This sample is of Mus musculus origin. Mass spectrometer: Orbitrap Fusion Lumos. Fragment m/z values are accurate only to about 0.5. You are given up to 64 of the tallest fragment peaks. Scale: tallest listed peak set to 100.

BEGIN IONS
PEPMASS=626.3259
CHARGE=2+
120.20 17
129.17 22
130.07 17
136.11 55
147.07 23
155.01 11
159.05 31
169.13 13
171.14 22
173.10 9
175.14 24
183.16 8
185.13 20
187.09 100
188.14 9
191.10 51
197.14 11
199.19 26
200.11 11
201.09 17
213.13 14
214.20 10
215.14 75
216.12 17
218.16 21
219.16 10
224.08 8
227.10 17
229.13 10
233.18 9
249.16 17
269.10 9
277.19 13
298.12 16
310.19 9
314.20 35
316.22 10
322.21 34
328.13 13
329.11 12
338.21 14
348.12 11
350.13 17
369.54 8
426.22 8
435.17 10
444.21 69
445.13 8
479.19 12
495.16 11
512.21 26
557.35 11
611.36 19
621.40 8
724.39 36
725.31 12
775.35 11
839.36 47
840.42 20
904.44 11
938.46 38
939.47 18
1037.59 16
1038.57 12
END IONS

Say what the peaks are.
- y1 +R, 175.14
- y3 +LR, 444.21
- y4 +S[+79.9663], 611.36
- y5 +L, 724.39
- y6 +D, 839.36
- y7 +V, 938.46
- b2 +LA, 185.13
- b3 +E, 314.20
- y3-18, 426.22
- y3+i, 445.13
- y5+i, 725.31
- y7+i, 939.47

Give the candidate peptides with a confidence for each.
LAEVDLS[+79.9663]LRR - 0.99

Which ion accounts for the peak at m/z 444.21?
Assignment for m/z 444.21: y3, i.e. the last 3 residues (LRR), charge 1+.